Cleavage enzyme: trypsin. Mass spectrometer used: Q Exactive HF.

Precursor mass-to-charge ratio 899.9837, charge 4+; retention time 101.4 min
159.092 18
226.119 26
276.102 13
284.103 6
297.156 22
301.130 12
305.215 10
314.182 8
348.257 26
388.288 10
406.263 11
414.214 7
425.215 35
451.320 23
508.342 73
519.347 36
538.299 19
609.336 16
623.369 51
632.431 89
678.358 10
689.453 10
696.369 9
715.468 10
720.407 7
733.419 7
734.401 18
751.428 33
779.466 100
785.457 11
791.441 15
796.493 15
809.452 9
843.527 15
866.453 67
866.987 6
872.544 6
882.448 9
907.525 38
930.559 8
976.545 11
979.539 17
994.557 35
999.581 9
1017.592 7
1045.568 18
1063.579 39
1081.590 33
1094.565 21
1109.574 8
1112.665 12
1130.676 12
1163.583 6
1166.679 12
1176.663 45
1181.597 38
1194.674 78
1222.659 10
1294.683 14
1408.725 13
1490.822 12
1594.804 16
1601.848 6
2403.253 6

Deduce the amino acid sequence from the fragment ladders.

Precursor: m/z 899.9837; charge: 4+; neutral mass: 3595.906 Da.

With water plus a proton (19.018) as the starting point, the y ladder from the C-terminus reads:
y1 451.320: +432.302 = K(+304.21)
y2 508.342: +57.022 = G
y3 623.369: +115.027 = D
y4 751.428: +128.059 = Q
y5 866.453: +115.025 = D
y6 979.539: +113.086 = L/I
y7 1094.565: +115.026 = D
y8 1181.597: +87.032 = S
y9 1294.683: +113.086 = L/I
y10 1408.725: +114.042 = N
y11 1594.804: +186.079 = W
y 2403.253: +808.449 = a gap (residues unknown)
Difference between MH+ and the last y ion: 1193.66 = a gap (residues unknown)

For the b series, read from the N-terminus and start from a proton (1.007):
b1 406.263: +405.256 = T with the terminal +304.21
b2 519.347: +113.084 = L/I
b3 632.431: +113.084 = L/I
b4 779.466: +147.035 = M(+15.99)
b5 907.525: +128.059 = Q
b6 994.557: +87.032 = S
b7 1081.590: +87.033 = S
b8 1194.674: +113.084 = L/I
b 1490.822: +296.148 = a gap (residues unknown)

Joining the ladders at b 1490.822 and y 1594.804: 512.29 = a gap (residues unknown)

Result: [TMTpro]-TLLM[Oxidation]QSSL(296.148 Da)(512.29 Da)WNLSDLDQDGK[TMTpro], incomplete where a mass is shown. Read L as L or I.

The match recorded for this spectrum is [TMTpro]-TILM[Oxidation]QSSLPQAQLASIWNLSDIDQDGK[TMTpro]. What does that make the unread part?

Gap 296.148 -> PQA (296.148)
Gap 512.29 -> QLASI (512.296)
The peptide's calculated mass is 3595.905 Da.

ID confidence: 99%
Identified fragments:
159.092	Imm-W
226.119	internal-PQ
276.102	internal-M[Oxidation]Q
297.156	internal-PQA
301.130	internal-WN
305.215	tag ion
406.263	b1
414.214	internal-IWN
425.215	y5-NH3^2+
451.320	y1
508.342	y2
519.347	b2
538.299	internal-PQAQL
609.336	internal-PQAQLA
623.369	y3
632.431	b3
715.468	b4-CH4SO
733.419	y4-H2O
734.401	y4-NH3
751.428	y4
779.466	b4
843.527	b5-CH4SO
866.453	y5
907.525	b5
930.559	b6-CH4SO
976.545	b6-H2O
979.539	y6
994.557	b6
1017.592	b7-CH4SO
1063.579	b7-H2O
1081.590	b7
1094.565	y7
1130.676	b8-CH4SO
1163.583	y8-H2O
1166.679	a8
1176.663	b8-H2O
1181.597	y8
1194.674	b8
1294.683	y9
1408.725	y10
1490.822	b11
1594.804	y11
1601.848	b12-NH3
2403.253	y19